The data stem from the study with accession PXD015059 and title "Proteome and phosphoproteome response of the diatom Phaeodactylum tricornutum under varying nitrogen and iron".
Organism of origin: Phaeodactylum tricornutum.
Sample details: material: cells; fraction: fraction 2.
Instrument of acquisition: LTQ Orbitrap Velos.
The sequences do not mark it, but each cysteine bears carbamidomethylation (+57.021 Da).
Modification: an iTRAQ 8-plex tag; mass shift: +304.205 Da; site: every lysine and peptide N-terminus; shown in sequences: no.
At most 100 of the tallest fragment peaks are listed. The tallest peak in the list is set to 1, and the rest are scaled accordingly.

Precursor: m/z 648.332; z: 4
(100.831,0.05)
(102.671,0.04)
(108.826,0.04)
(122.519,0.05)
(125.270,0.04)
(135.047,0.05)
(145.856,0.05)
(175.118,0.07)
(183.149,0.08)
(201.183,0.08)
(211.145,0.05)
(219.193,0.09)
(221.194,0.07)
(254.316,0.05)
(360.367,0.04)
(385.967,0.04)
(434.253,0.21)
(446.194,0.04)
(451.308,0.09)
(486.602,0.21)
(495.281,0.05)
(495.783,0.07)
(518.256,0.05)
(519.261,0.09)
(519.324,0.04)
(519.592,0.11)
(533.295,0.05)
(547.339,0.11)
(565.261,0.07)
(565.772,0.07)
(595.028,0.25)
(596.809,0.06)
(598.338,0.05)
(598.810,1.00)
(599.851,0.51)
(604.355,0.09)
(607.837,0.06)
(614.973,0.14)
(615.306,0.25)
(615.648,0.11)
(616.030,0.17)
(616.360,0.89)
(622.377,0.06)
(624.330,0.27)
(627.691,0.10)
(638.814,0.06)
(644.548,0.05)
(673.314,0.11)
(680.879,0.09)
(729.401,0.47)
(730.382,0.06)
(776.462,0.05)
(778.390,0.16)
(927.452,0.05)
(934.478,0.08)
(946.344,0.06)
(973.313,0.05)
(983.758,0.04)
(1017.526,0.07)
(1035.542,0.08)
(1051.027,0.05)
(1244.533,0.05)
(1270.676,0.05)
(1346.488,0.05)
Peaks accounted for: no ion series assigned
Best candidate: unassigned
Neutral mass: 2589.299 Da